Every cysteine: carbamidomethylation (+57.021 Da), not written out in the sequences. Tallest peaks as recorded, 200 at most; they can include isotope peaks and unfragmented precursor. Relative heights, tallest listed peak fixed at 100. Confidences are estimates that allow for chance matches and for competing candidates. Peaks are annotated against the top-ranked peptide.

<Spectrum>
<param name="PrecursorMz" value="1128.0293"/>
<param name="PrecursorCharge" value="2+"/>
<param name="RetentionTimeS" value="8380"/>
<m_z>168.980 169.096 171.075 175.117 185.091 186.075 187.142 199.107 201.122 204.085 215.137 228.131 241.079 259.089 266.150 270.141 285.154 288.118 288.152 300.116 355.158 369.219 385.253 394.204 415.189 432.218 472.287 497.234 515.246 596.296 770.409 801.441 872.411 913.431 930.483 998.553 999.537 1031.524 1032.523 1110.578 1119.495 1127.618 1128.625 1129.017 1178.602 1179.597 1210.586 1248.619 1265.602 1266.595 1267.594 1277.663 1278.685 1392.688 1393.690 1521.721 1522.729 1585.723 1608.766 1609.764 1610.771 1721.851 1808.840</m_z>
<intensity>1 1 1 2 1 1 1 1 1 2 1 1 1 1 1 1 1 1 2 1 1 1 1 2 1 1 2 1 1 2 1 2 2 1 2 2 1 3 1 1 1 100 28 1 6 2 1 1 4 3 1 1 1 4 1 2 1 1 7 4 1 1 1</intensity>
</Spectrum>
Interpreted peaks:
mz,ion
175.12,y1+
385.25,y3+
472.29,y4+
801.44,y7+
930.48,y8+
1031.52,y9+
1178.60,y10+
1277.66,y11+
1392.69,y12+
1521.72,y13+
1608.77,y14+
1721.85,y15+
171.08,b2-H2O+
300.12,b3-H2O+
185.09,internal SP
201.12,internal SL
241.08,internal EE-H2O
259.09,internal EE
270.14,internal SLS-H2O
288.15,internal SLS
1032.52,y9+ isotope
1179.60,y10+ isotope
1393.69,y12+ isotope
1522.73,y13+ isotope
1609.76,y14+ isotope
1610.77,y14+ 2nd isotope
Candidates: {"STEESLSEDVFTESELSPIR": "99%"}
Modified residues: none
Formula: C95H151N23O40
Monoisotopic mass: 2254.0489 Da
Precursor error: -2.1 ppm
Explained intensity: 23%
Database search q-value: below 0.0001

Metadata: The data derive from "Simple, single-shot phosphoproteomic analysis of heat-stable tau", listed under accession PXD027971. The study covers Macaca mulatta and Rattus norvegicus. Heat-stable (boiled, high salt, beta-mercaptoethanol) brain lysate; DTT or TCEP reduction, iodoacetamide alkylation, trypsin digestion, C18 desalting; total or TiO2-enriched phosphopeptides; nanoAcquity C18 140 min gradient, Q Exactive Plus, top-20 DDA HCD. The sample: material: dorsolateral prefrontal cortex; time: 15.5 years of age; age group: young; extract: heat-stable fraction, total lysate (unenriched). Digestion enzyme: trypsin.